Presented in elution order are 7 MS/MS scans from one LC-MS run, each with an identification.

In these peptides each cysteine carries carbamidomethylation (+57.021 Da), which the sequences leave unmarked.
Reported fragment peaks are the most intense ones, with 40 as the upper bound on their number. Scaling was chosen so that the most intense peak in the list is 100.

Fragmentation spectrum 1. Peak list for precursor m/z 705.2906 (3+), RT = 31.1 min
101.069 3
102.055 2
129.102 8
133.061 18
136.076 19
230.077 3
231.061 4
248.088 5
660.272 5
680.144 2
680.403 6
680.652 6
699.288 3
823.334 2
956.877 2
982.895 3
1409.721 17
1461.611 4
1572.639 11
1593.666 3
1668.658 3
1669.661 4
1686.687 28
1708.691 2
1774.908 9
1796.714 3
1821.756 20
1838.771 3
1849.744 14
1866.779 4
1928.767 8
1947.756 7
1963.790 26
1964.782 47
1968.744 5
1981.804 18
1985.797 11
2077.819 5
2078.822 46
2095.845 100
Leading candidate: QGGYDRYSGGNYRDNYDN, 0.90
Marked peaks:
* 133.061 = y1 +N
* 248.088 = y2 +D
* 1593.666 = y13
* 1708.691 = y14 +D
* 1928.767 = y16 +GY
* 1985.797 = y17 +G
* 1866.779 = b16
* 1981.804 = b17 +D
* 230.077 = y2-H2O
* 231.061 = y2-NH3
* 660.272 = b6-NH3
* 823.334 = b7-NH3
* 1572.639 = b14-NH3
* 1686.687 = b15-NH3
* 1849.744 = b16-NH3
* 1963.790 = b17-H2O
* 1964.782 = b17-NH3
* 982.895 = b17-NH3 2+
* 1838.771 = a16
* 699.288 = p-H2O 3+
* 136.076 = imm Y

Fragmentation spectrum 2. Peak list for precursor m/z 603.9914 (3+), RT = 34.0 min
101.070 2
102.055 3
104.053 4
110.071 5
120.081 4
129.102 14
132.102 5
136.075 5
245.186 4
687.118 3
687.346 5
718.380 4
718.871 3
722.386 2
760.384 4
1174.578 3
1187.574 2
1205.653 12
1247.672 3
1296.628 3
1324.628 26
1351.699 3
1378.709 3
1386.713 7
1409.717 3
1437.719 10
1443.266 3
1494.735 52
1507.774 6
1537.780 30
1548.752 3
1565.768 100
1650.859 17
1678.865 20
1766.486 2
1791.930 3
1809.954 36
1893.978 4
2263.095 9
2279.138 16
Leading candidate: VSQRTDGESRAHLGALL, 0.90
Marked peaks:
* 132.102 = y1 +L
* 245.186 = y2 +L
* 687.346 = b6
* 1187.574 = b11
* 1324.628 = b12 +H
* 1437.719 = b13 +L
* 1494.735 = b14 +G
* 1565.768 = b15 +A
* 1678.865 = b16 +L
* 1548.752 = b15-NH3
* 1409.717 = a13
* 1537.780 = a15
* 1650.859 = a16
* 1809.954 = p
* 101.070 = imm Q
* 102.055 = imm E
* 110.071 = imm H

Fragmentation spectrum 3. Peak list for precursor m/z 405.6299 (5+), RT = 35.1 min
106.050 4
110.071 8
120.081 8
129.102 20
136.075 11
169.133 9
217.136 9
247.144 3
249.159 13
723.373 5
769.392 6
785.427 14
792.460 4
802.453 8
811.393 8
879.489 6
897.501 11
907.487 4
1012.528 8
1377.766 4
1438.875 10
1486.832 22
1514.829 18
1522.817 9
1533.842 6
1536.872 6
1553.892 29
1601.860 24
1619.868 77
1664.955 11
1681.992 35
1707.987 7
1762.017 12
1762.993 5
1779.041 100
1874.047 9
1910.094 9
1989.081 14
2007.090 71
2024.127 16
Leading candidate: KYIPSRGPLDKWRALHS, 0.90
Marked peaks:
* 106.050 = y1 +S
* 897.501 = y7
* 1012.528 = y8 +D
* 1522.817 = y13
* 1619.868 = y14 +P
* 802.453 = b7
* 879.489 = y7-H2O
* 1601.860 = y14-H2O
* 785.427 = b7-NH3
* 110.071 = imm H
* 136.075 = imm Y

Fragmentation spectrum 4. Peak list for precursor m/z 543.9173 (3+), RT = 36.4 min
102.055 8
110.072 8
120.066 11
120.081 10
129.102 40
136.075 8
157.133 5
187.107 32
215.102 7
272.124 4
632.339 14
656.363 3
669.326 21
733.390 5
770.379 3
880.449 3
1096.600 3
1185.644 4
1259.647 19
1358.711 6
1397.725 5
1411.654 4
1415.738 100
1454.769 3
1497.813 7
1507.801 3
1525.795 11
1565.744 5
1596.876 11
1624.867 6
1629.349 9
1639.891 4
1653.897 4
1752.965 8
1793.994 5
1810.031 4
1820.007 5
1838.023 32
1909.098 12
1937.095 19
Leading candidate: M[Oxidation]AGCDKAFTPFSGPK, 0.90
Marked peaks:
* 632.339 = y6
* 733.390 = y7 +T
* 880.449 = y8 +F
* 1411.654 = y13
* 129.102 = y1-H2O
* 669.326 = y12-NH3 2+
* 120.081 = imm F

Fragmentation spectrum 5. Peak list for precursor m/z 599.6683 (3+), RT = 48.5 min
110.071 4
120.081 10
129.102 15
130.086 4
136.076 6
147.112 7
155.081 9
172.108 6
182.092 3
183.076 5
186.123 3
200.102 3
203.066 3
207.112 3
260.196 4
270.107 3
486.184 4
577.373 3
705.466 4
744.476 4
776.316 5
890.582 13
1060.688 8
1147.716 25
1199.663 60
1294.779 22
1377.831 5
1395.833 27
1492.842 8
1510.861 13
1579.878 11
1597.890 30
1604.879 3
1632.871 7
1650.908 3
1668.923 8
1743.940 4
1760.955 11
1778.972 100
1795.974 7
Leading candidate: QASDTFSGIGKKFGLLK, 0.99
Marked peaks:
* 147.112 = y1 +K
* 260.196 = y2 +L
* 577.373 = y5 +FGL
* 705.466 = y6 +K
* 890.582 = y8 +GK
* 1060.688 = y10 +GI
* 1147.716 = y11 +S
* 1294.779 = y12 +F
* 1395.833 = y13 +T
* 1510.861 = y14 +D
* 1597.890 = y15 +S
* 1668.923 = y16 +A
* 200.102 = b2 +QA
* 129.102 = y1-H2O
* 130.086 = y1-NH3
* 1377.831 = y13-H2O
* 1492.842 = y14-H2O
* 1579.878 = y15-H2O
* 182.092 = b2-H2O
* 183.076 = b2-NH3
* 270.107 = b3-NH3
* 486.184 = b5-NH3
* 776.316 = b8-H2O
* 1632.871 = b16-H2O
* 172.108 = a2
* 186.123 = internal GK
* 203.066 = internal SD
* 120.081 = imm F

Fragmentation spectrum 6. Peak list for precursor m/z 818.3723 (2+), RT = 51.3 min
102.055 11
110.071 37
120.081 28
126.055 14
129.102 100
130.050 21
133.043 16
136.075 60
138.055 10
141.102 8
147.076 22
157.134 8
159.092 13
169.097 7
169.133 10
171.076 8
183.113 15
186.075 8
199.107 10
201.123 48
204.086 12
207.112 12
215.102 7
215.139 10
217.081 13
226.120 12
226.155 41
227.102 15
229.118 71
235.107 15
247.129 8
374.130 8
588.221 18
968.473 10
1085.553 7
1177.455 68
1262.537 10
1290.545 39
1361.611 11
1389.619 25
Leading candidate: DFQCPREEDIVEV, 0.90
Marked peaks:
* 247.129 = y2 +EV
* 1085.553 = y9
* 1177.455 = b9
* 1290.545 = b10 +I
* 1389.619 = b11 +V
* 229.118 = y2-H2O
* 374.130 = b3-NH3
* 235.107 = a2
* 1361.611 = a11
* 102.055 = imm E
* 120.081 = imm F
* 133.043 = imm C(cam)

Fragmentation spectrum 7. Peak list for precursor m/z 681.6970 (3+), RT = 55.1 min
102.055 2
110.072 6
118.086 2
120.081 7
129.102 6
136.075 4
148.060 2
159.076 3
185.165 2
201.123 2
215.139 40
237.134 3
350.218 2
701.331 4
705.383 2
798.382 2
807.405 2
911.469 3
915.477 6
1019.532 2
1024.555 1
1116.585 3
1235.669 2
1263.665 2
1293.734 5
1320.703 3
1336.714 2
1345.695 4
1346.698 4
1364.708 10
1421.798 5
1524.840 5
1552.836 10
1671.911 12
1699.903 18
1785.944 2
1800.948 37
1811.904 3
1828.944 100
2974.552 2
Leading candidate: SQRGGSGAPILLRQMFEPV, 0.99
Marked peaks:
* 118.086 = y1 +V
* 215.139 = y2 +P
* 1019.532 = y8
* 701.331 = b8
* 798.382 = b9 +P
* 911.469 = b10 +I
* 1024.555 = b11 +L
* 1293.734 = b13 +LR
* 1421.798 = b14 +Q
* 1552.836 = b15 +M
* 1699.903 = b16 +F
* 1828.944 = b17 +E
* 1811.904 = b17-NH3
* 1524.840 = a15
* 1671.911 = a16
* 1800.948 = a17
* 102.055 = imm E
* 120.081 = imm F

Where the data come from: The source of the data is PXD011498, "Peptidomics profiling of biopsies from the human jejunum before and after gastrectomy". The sample material stems from Homo sapiens. Recorded for this sample: material: jejunum biopsy tissue; extract: peptides, guanidine HCl homogenate, acetonitrile precipitation, HLB solid phase extraction, reduced and alkylated. Protease digestion: not performed. Mass spectrometer: Q Exactive.